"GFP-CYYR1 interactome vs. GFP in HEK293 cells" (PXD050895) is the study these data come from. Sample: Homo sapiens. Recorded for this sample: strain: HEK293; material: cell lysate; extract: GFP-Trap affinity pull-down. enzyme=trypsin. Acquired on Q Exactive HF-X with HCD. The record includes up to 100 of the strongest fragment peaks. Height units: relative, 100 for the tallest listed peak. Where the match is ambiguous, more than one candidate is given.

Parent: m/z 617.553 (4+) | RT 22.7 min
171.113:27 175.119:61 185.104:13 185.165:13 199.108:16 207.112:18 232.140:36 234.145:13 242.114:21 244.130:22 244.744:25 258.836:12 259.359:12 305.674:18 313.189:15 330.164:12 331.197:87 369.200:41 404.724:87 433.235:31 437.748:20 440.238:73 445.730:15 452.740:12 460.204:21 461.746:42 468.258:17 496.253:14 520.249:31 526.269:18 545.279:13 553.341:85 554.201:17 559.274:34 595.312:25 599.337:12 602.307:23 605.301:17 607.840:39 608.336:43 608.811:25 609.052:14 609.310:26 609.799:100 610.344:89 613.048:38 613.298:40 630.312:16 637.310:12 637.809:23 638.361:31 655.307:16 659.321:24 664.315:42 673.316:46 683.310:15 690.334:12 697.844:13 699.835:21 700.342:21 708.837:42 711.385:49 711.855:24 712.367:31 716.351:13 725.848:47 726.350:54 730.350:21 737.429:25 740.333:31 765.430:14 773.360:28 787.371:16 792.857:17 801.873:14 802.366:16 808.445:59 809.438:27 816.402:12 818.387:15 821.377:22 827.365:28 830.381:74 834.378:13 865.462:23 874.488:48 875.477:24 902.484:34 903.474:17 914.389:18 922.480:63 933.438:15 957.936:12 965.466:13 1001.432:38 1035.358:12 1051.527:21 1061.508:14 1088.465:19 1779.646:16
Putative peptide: KDTDVGGGGKGTGGASAEGGPTGLAHGR
Match confidence: 99%
Other contenders: -
Modifications: none
Calculated mass: 2466.1847 Da
Share of listed intensity explained: 46%
Species: Homo sapiens
Measured neutral mass: 2466.183 Da
Order taken from the database: K1-D2, T3-D4, G8-T12, G13-A15, S16-A17
Fragment annotation: [(171.113, "internal GL"), (175.119, "y1"), (185.104, "y3(2+)"), (199.108, "internal PT"), (232.140, "y2"), (244.130, "b2"), (305.674, "y6(2+)"), (369.200, "y3"), (404.724, "y8(2+)"), (433.235, "y9(2+)"), (440.238, "y4"), (452.740, "y10-H2O(2+)"), (460.204, "b4"), (461.746, "y10(2+)"), (526.269, "y11(2+)"), (559.274, "b5"), (605.301, "y13(2+)"), (610.344, "y6"), (613.048, "parent-H2O(4+)"), (613.298, "parent-NH3(4+)"), (655.307, "b7-H2O"), (664.315, "b16-H2O(2+)"), (673.316, "b7"), (697.844, "y16(2+)"), (699.835, "b17-H2O(2+)"), (700.342, "b25(3+)"), (708.837, "b17(2+)"), (711.385, "y7"), (773.360, "b18(2+)"), (792.857, "b19-H2O(2+)"), (801.873, "b19(2+)"), (808.445, "y8"), (821.377, "b20-H2O(2+)"), (830.381, "b20(2+)"), (865.462, "y9"), (922.480, "y10"), (957.936, "b23(2+)"), (1051.527, "y11")]
Likely also present: FSSSSGYGGGSSR, 2+, precursor 618.27. Ions: y6 520.249, y7 683.310, y8 740.333, y9 827.365, y11 1001.432, y12 1088.465